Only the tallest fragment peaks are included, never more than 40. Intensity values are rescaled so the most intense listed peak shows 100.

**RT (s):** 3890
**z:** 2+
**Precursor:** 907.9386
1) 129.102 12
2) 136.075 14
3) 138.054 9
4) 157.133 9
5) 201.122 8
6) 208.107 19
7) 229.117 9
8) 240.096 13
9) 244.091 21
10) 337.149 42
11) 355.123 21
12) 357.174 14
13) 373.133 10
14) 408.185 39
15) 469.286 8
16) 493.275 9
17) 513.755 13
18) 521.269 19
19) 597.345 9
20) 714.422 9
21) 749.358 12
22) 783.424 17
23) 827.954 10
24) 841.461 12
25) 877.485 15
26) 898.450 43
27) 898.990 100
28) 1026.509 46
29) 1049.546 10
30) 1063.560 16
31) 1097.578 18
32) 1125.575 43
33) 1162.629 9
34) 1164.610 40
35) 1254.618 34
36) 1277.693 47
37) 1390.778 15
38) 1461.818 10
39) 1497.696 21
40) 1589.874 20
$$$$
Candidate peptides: {"ALQRQWDQVEQDLAD": 0.99}
Modifications: none
Formula: C77H119N23O28
Explained intensity: 38%
Source protein: N-acetylglucosamine-1-phosphotransferase subunit gamma (GNPTG, Q9UJJ9)
Residues the ladder does not order: A1-R4, Q11-D12, L13-D15
Fragment matches: 469.286 -> b4; 597.345 -> b5 +Q; 783.424 -> b6 +W; 898.450 -> b7 +D; 1026.509 -> b8 +Q; 513.755 -> b8^2; 1125.575 -> b9 +V; 1254.618 -> b10 +E; 1497.696 -> b12 +QD; 749.358 -> b12^2; 157.133 -> a2; 1097.578 -> a9; 355.123 -> int(EQD-H2O); 357.174 -> int(QVE); 373.133 -> int(EQD)
Probably mixed in: QPQAIITWYKRGGSLP, 2+, precursor 908.00. Ions: 714.422 -> y7; 877.485 -> y8; 1063.560 -> y9; 1164.610 -> y10; 1277.693 -> y11; 1390.778 -> y12; 1461.818 -> y13; 1589.874 -> y14

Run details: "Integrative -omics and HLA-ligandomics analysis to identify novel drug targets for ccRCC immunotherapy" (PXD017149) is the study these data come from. This one is from Homo sapiens. HLA class I (W6/32) and class II (Tü39, L243) peptide complexes immunoaffinity purified from tissue; peptides analysed by reversed-phase nanoLC-MS/MS on LTQ Orbitrap, five technical replicates per sample; Proteome Discoverer search, unspecific cleavage, 5% FDR. Experimental condition: material: tumor tissue; clinical group: clear cell renal cell carcinoma; extract: HLA class II peptides (Tü39 and L243 immunoprecipitation). There was no protease digestion in this experiment. Acquisition details: instrument LTQ Orbitrap, fragmentation HCD.